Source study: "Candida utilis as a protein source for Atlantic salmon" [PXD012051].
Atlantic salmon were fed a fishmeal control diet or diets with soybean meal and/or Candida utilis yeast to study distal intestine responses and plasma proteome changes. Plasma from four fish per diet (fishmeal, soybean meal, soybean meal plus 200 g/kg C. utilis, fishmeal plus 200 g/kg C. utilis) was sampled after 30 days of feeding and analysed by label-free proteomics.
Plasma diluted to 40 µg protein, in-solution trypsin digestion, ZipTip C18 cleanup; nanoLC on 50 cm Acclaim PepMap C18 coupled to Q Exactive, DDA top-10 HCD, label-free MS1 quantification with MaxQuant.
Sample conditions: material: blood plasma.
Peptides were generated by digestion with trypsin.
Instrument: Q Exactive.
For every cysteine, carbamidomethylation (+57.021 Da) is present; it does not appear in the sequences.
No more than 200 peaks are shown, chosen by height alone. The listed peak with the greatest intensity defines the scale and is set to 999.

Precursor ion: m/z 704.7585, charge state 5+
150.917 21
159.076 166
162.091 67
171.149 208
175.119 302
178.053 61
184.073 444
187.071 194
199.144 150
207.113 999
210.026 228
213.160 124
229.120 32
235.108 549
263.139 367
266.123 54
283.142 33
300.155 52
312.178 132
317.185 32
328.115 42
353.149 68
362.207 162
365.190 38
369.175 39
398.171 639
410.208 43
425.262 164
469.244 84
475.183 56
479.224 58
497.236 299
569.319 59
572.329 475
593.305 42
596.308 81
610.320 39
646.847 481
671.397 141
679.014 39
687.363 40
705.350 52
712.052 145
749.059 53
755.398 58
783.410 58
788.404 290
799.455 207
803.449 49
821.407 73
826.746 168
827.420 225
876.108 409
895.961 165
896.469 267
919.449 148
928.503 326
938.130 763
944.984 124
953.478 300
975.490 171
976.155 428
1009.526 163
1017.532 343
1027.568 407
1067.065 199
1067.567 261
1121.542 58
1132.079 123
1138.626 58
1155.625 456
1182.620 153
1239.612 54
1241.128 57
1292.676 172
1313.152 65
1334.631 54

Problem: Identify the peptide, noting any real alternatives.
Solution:
* SFYVVLGEFDTEVKDGQEAIHQVEQVFIHR, probability 99%

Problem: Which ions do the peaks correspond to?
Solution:
ion	m/z
int GE-CO	159.08
int VV-CO	171.15
y(1)	175.12
int GE	187.07
int VV	199.14
a(2)	207.11
int VL	213.16
int EV	229.12
b(2)	235.11
int YV	263.14
int HQ	266.12
int LGE	300.16
y(2)	312.18
int YVV	362.21
b(3)	398.17
int FYV	410.21
y(3)	425.26
a(4)	469.24
b(4)-H2O	479.22
b(4)	497.24
y(9)-H2O^2	569.32
y(4)	572.33
b(5)	596.31
y(10)^2	646.85
y(5)	671.40
y(20)^3	788.40
y(6)	799.46
y(21)^3	826.75
y(15)^2	895.96
y(15)^2 iso1	896.47
y(7)	928.50
y(16)^2	953.48
y(25)^3	975.49
y(17)^2	1017.53
y(8)	1027.57
y(18)^2	1067.07
y(18)^2 iso1	1067.57
y(9)	1155.63
y(21)^2	1239.61
y(10)	1292.68
y(22)^2	1313.15

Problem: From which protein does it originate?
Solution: coagulation factor Xa (f10, A0A1S3MXE9), residues 285 to 314.

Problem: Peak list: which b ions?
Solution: b2, b3, b4 and b5.

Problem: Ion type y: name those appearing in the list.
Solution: y1, y2, y3, y4, y5, y6, y7, y8, y9, y10, y15, y16, y17, y18, y20, y21, y22 and y25.

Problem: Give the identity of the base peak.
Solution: The ion observed at m/z 207.113 is a(2). It represents the first 2 residues (SF), charge 1+, minus CO.